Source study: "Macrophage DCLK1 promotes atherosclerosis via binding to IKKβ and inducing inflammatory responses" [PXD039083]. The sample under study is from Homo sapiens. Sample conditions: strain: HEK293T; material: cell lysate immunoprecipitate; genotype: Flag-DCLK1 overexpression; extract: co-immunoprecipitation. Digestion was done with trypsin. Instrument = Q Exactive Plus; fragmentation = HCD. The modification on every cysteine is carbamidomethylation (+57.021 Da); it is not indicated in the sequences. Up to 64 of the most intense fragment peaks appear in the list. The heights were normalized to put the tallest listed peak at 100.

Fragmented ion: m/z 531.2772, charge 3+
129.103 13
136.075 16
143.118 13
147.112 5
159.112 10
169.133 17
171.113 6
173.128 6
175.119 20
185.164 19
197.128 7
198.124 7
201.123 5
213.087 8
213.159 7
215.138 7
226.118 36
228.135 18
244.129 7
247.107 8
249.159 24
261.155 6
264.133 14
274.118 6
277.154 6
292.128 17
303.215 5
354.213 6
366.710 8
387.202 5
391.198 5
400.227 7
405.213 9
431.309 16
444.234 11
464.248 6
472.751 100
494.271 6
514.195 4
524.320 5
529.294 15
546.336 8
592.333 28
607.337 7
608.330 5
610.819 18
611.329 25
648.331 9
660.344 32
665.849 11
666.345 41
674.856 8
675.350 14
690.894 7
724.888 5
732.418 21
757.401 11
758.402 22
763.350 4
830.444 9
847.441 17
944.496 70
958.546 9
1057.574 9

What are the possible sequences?
  LNSWFDPSWRKR (strong)

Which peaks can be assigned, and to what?
472.75 [y7(2+)] | 944.50 [y7] | 732.42 [y5] | 175.12 [y1] | 228.14 [b2] | 366.71 [y5(2+)] | 464.25 [y7-NH3(2+)] | 303.22 [y2] | 763.35 [b6]

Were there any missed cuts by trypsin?
2, namely after R10 and K11.

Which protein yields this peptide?
BMP/retinoic acid-inducible neural-specific protein 3 (BRINP3, Q76B58), residues 521 to 532.

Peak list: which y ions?
y1, y2, y5 and y7.

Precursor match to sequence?
The theoretical value, m/z 531.2758, yields a relative error of +2.7 ppm.